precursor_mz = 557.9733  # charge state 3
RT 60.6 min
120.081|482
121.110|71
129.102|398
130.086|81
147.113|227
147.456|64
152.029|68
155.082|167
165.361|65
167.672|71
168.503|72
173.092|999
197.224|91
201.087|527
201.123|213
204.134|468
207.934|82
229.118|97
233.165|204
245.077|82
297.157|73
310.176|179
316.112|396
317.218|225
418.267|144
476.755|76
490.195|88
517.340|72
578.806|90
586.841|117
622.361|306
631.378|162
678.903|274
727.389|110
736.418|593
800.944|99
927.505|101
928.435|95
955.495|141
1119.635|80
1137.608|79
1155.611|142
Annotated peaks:
- y1 +K, 147.113
- y2 +G, 204.134
- y3 +L, 317.218
- y4 +T, 418.267
- y5 +V, 517.340
- y6 +N, 631.378
- y11++, 586.841
- y12++ +A, 622.361
- y13++ +L, 678.903
- y14++ +D, 736.418
- y15++ +E, 800.944
- b2 +AE, 201.087
- b3 +D, 316.112
- y1-H2O, 129.102
- y1-NH3, 130.086
- y4-NH3++, 201.123
- a2, 173.092
- int(DL), 229.118
- int(ED), 245.077
Sequence: AEDLAARNSLNVTLGK (0.99)
Molecular formula: C70H122N22O25
Mass error: +1.7 ppm
Cleavages seen: 11 of 15
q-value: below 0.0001
Protein: Uncharacterized protein LOC113499841 isoform X1 (LOC113499841, A0A7E5W6S0)
Position in protein: 514-529
Species: Trichoplusia ni
Observed mass: 1670.898 Da
Order not shown by the fragments: A6-L10

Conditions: This sample is of Trichoplusia ni origin. The sample: strain: High Five cells; material: purified recombinant human UBR4/KCMF1/CALM1 complex with copurified insect proteins; extract: HisTrap affinity and size-exclusion purification. Digestion: trypsin. Spectra were acquired by HCD fragmentation; the instrument was Orbitrap Exploris 480.